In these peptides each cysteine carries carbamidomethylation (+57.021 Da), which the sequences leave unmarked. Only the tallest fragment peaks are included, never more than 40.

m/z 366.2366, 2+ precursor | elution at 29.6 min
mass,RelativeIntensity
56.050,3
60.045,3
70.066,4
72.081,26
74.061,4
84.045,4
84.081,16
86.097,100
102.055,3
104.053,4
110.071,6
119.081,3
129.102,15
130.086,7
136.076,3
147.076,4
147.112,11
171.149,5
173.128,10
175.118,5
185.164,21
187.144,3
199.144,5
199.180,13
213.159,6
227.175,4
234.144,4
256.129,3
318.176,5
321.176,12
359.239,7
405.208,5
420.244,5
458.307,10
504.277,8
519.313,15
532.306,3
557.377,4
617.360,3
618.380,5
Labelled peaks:
- imm. L/I, 86.10
- imm. V, 72.08
- a2, 185.16
- imm. K-NH3, 84.08
- y1-H2O, 129.10
- y5, 519.31
- y3, 321.18
- y1, 147.11
- y1-NH3, 130.09
- b2, 213.16
- int VV, 199.14
- y6, 618.38
- int VV-CO, 171.15
- y4, 420.24
- y2, 234.14
- imm. S, 60.05
Candidate: IVVVSSK
Estimated confidence: firm
Chemical formula: C33H62N8O10; Monoisotopic mass: 730.4589 Da; Error: -0.3 ppm; Share of listed intensity explained: 68%; Cleavages seen: 6 of 6; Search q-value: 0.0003; Protein: Retinol dehydrogenase 14 (Rdh14, Q9ERI6); Protein positions: 185-191; Species: Mus musculus; Order not shown by the fragments: none

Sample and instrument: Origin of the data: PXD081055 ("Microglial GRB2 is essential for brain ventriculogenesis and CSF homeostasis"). Source species: Mus musculus. Sample conditions: material: whole brain; genotype: wild type (Grb2 fl/fl control). Enzyme used for proteolysis: trypsin. The peptide ions were fragmented by HCD; the mass spectrometer was Q Exactive Plus.